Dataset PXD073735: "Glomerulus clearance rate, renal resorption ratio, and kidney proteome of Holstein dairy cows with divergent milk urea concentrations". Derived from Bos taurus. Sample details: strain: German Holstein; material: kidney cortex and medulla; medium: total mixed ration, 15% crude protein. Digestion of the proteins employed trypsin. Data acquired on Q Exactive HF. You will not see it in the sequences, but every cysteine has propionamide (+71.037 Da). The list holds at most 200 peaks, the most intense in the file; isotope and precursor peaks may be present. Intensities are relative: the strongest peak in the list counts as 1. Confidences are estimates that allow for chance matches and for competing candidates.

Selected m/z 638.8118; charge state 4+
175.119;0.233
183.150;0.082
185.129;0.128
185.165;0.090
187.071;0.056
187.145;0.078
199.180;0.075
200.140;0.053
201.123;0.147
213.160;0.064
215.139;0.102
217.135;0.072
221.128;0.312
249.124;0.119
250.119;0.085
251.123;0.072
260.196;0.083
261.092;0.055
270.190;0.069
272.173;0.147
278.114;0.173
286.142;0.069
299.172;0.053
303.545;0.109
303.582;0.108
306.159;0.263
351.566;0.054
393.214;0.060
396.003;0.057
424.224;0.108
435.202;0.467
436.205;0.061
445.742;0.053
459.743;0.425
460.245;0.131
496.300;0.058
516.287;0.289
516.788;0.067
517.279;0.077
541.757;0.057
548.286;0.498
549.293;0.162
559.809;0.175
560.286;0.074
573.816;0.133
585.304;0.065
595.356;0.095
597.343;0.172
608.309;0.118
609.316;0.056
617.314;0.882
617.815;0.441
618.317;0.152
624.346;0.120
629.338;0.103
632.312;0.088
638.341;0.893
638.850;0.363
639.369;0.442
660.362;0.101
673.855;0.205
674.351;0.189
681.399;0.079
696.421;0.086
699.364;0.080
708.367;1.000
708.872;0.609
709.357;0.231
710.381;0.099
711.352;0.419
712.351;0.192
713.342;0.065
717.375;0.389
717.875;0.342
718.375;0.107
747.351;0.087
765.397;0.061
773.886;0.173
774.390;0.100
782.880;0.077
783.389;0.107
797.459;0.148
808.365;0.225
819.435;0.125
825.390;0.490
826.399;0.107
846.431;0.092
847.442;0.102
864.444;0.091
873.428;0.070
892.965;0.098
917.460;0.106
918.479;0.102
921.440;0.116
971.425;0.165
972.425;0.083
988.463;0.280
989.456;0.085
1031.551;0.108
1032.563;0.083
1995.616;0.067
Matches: {"LRIPDDHAISDLSMYNYIEMR": "confident"}
Chemical formula: C111H174N30O35S2
Calculated mass: 2551.2199 Da
Precursor error: -0.7 ppm
Backbone bonds with an ion: 17 of 20
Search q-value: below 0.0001
Organism: Bos taurus
Measured neutral mass: 2551.218 Da
Order not shown by the fragments: L1-R2, I3-D5
Fragment annotation: 175.119 is y1, 306.159 is y2, 435.202 is y3, 548.286 is y4, 711.352 is y5, 825.390 is y6, 988.463 is y7, 270.190 is b2, 595.356 is b5, 710.381 is b6, 847.442 is b7, 424.224 is b7(2+), 918.479 is b8, 459.743 is b8(2+), 1031.551 is b9, 516.287 is b9(2+), 559.809 is b10(2+), 617.314 is b11(2+), 673.855 is b12(2+), 717.375 is b13(2+), 921.440 is b16(2+), 808.365 is y6-17, 971.425 is y7-17, 608.309 is b11-18(2+), 708.367 is b13-18(2+), 773.886 is b14-18(2+), 185.129 is int AI, 201.123 is int IS, 250.119 is int YN-28, 261.092 is int EM, 278.114 is int YN, 436.205 is y3 isotope, 460.245 is b8(2+) isotope, 516.788 is b9(2+) isotope, 549.293 is y4 isotope, 617.815 is b11(2+) isotope, 618.317 is b11(2+) 2nd isotope, 674.351 is b12(2+) isotope, 708.872 is b13-18(2+) isotope, 712.351 is y5 isotope, 717.875 is b13(2+) isotope, 718.375 is b13(2+) 2nd isotope, 774.390 is b14-18(2+) isotope, 826.399 is y6 isotope, 972.425 is y7-17 isotope, 1032.563 is b9 isotope